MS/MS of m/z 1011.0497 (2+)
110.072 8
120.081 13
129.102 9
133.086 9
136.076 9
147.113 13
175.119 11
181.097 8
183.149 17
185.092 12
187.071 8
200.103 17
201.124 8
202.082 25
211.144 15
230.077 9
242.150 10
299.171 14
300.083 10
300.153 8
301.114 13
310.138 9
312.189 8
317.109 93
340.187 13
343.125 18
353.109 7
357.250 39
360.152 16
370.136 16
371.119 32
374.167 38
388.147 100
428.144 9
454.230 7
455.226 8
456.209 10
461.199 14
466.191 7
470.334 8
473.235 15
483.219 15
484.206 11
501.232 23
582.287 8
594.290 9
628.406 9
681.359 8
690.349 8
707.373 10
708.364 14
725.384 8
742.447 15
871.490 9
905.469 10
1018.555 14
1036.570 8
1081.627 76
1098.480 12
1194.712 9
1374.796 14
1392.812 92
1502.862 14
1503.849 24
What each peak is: 129.102 y_1-H2O, 147.113 y_1, 183.149 int(LP-CO), 187.071 int(DA), 202.082 b_2, 211.144 int(LP), 230.077 int(ND), 242.150 int(IQ), 300.083 b_3-NH3, 300.153 int(DAI), 301.114 int(NDA), 312.189 int(PTL), 317.109 b_3, 340.187 int(PIE), 357.250 y_3, 360.152 a_4, 370.136 b_4-H2O, 371.119 b_4-NH3, 388.147 b_4, 454.230 int(PIEN), 470.334 y_4, 473.235 a_5, 483.219 b_5-H2O, 484.206 b_5-NH3, 501.232 b_5, 628.406 y_6, 742.447 y_7, 871.490 y_8, 1081.627 y_10, 1194.712 y_11, 1374.796 y_13-H2O, 1392.812 y_13, 1502.862 y_14-H2O, 1503.849 y_14-NH3
Putative peptide: SNDAIQPTLPIENGTLPIK
Confidence: 99%
Other possibilities: n/a
Molecular formula: C89H149N23O30 | Theoretical neutral mass: 2020.0841 Da | Mass error: +0.4 ppm | Explained intensity: 70% | Neutral mass: 2020.085 Da | Termini: one end was not made by the enzyme

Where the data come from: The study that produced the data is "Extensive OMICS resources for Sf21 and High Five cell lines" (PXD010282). Organisms in this study: Spodoptera frugiperda and Trichoplusia ni. Recorded for this sample: strain: Sf21; material: cells; extract: tryptic peptides, high pH reversed-phase prefractionated; method: MaxQuant Andromeda peak list, HCD FTMS. Proteolytic enzyme: trypsin. Multiply charged fragments may be listed at their singly charged m/z, since the data were charge-deconvoluted.